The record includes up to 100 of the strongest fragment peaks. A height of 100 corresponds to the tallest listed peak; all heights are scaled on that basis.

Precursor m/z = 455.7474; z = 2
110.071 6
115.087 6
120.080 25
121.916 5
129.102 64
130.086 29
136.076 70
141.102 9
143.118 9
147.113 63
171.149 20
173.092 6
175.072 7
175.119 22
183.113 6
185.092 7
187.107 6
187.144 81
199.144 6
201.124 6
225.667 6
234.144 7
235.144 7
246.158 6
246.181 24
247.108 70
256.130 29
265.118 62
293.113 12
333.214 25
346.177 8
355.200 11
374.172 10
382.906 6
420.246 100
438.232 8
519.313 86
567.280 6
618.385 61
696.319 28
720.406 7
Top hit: EYVVSSVK
Probability: 0.99
Mods: none
Chemical formula: C41H67N9O14
Theoretical neutral mass: 909.4807 Da
Precursor mass error: -0.5 ppm
Species: Solanum lycopersicum
Residues the ladder does not order: E1-Y2
Interpreted peaks: [(147.11, "y1+"), (246.18, "y2+"), (333.21, "y3+"), (420.25, "y4+"), (519.31, "y5+"), (618.39, "y6+"), (293.11, "b2+"), (129.10, "y1-H2O+"), (130.09, "y1-NH3+"), (374.17, "b3-H2O+"), (265.12, "a2+"), (171.15, "VV-CO internal"), (175.07, "SS internal"), (187.11, "VS internal"), (199.14, "VV internal"), (136.08, "imm(Y)")]

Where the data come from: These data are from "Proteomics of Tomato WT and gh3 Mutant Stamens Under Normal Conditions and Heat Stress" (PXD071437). The sample is from Solanum lycopersicum. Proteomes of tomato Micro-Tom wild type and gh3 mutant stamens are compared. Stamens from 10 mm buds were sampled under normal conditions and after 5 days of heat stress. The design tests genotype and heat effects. The sample: strain: Micro-Tom; material: stamens from 10 mm floral buds. The proteins were cleaved with trypsin. Analysis was carried out on Q Exactive.